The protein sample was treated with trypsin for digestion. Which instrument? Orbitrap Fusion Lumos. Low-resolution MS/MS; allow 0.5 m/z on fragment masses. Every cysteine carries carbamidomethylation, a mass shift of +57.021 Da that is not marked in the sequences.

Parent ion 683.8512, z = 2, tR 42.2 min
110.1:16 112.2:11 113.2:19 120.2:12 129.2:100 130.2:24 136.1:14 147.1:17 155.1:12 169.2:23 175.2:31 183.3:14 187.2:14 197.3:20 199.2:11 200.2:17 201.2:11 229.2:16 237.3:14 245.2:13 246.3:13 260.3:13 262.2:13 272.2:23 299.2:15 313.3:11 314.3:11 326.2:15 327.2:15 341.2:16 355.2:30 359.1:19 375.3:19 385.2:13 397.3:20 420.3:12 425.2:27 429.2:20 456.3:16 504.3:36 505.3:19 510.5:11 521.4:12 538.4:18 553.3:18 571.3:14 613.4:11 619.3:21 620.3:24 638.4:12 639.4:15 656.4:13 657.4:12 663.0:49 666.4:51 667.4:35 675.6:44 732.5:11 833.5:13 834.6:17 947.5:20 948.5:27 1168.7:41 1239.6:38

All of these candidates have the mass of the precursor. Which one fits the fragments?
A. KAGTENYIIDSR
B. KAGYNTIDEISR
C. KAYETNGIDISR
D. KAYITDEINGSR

Option B.

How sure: near certain, 99%
Identified fragments: 136.1 is immonium Y; 175.2 is y1; 183.3 is b2-NH3; 200.2 is b2; 229.2 is a3; 245.2 is y2-NH3; 262.2 is y2; 375.3 is y3; 420.3 is b4; 504.3 is y4; 619.3 is y5; 732.5 is y6; 833.5 is y7; 947.5 is y8